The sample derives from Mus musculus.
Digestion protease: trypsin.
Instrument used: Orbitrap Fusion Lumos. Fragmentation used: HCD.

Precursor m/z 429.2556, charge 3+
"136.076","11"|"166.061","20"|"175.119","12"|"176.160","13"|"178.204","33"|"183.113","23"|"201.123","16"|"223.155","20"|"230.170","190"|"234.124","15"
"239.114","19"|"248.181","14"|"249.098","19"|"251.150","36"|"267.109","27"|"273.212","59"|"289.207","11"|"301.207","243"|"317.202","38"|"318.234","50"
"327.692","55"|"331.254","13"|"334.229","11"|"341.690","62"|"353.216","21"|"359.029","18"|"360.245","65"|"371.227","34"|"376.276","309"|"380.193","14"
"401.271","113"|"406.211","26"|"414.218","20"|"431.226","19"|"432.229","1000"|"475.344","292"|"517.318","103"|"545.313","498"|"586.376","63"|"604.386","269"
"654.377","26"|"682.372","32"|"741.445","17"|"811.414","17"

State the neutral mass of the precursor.
By the relation M = (m/z − 1.00728) × 3, M is 1284.745 Da.

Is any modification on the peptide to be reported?
Yes, it has a TMT 6/10/11-plex tag on the N-terminus and a TMT 6/10/11-plex tag on K7.

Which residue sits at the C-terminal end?
Lysine, symbol K.

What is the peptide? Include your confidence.
(+229.16)-SDLHEVK(+229.16) 99%

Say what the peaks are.
y1 (376.276); y2 (475.344); y3 (604.386); y4 (741.445); y4++ (371.227); b1 (317.202); b2 (432.229); b3 (545.313); b4 (682.372); b4++ (341.690); b5 (811.414); b5++ (406.211); y3-H2O (586.376); b2-H2O (414.218); a1 (289.207); a3 (517.318); a4 (654.377); internal-LH-CO (223.155); internal-HE-CO (239.114); internal-HE-H2O (249.098); internal-LH (251.150); internal-HE (267.109); internal-LHE (380.193); whole tag (230.170)

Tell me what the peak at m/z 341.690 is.
The ion b4++ gives the peak at m/z 341.690; it corresponds to the first 4 residues (SDLH), charge 2+.

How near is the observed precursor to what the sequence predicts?
Referenced to the computed m/z of 429.2554, the error is +0.5 ppm.